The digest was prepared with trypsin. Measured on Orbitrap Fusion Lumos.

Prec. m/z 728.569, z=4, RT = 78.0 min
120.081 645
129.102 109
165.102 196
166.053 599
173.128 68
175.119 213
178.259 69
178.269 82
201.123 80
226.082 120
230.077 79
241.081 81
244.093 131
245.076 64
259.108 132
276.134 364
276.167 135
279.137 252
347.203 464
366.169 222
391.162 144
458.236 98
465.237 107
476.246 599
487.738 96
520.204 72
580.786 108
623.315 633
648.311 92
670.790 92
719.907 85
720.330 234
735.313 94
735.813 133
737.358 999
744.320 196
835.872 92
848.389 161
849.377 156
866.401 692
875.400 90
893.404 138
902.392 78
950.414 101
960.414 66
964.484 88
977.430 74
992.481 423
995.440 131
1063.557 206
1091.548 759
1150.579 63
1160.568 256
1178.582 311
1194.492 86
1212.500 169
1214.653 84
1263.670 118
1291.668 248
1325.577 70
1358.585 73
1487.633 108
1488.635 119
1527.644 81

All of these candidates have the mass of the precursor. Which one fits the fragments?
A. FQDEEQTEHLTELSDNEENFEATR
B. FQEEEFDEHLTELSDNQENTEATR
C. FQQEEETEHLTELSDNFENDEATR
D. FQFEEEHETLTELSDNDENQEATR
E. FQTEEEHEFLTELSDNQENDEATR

A; FQDEEQTEHLTELSDNEENFEATR. Matched b and y ions stand at 14 for A, 5 for B, 5 for C, 6 for D and 5 for E.

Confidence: 99%
Annotated peaks:
120.081: F immonium
165.102: y3-H2O++
173.128: internal LS-CO
175.119: y1+
201.123: internal LS
230.077: internal DN
244.093: internal QD
245.076: internal DE
259.108: b2-NH3+
276.134: b2+
276.167: y2+
347.203: y3+
391.162: b3+
458.236: y4-H2O+
476.246: y4+
520.204: b4+
623.315: y5+
670.790: b11-H2O++
720.330: y6-NH3+
735.313: b12-H2O++
735.813: b12-H2O++ 13C
737.358: y6+
744.320: b12++
848.389: y7-H2O+
849.377: y7-NH3+
866.401: y7+
875.400: y15-H2O++
977.430: y8-H2O+
995.440: y8+
1358.585: b11+
1487.633: b12+
1488.635: b12+ 13C